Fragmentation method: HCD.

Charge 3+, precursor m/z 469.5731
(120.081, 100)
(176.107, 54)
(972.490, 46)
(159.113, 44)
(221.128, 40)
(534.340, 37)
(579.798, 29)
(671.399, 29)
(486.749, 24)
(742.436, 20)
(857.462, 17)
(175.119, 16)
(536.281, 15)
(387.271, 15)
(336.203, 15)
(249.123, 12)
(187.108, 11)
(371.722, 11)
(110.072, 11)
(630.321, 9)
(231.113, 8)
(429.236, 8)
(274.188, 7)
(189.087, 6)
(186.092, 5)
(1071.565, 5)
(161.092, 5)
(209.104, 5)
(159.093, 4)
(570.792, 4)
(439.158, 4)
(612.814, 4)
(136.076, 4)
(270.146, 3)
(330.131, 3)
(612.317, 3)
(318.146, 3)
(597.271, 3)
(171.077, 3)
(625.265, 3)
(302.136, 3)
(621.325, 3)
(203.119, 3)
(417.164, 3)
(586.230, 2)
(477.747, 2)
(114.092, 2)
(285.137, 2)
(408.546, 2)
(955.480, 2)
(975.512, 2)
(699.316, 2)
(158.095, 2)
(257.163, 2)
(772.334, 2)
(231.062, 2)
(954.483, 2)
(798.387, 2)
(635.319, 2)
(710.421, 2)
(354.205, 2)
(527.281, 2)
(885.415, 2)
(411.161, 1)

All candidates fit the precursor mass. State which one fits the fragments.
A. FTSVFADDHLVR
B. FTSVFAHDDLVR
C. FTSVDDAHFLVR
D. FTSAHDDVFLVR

C
The b and y ion matches total 10 for A, 10 for B, 17 for C and 9 for D.

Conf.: almost certain
Fragment assignments:
120.081 F immonium
972.490 y8
159.113 internal SV-CO
221.128 a2
534.340 y4
579.798 y10++
671.399 y5
486.749 y8++
742.436 y6
857.462 y7
175.119 y1
536.281 y9++
387.271 y3
336.203 y5++
249.123 b2
187.108 internal SV
371.722 y6++
110.072 H immonium
630.321 y11++
231.113 b2-H2O
429.236 y7++
274.188 y2
189.087 internal TS
1071.565 y9
161.092 internal TS-CO
209.104 internal AH
570.792 y10-H2O++
439.158 internal DDAH
330.131 internal VDD
318.146 b3-H2O
171.077 internal TS-H2O
302.136 internal SVD
417.164 internal SVDD
477.747 y8-H2O++
285.137 internal HF
955.480 y8-H2O isotope
257.163 y2-NH3
231.062 internal DD
954.483 y8-H2O
527.281 y9-H2O++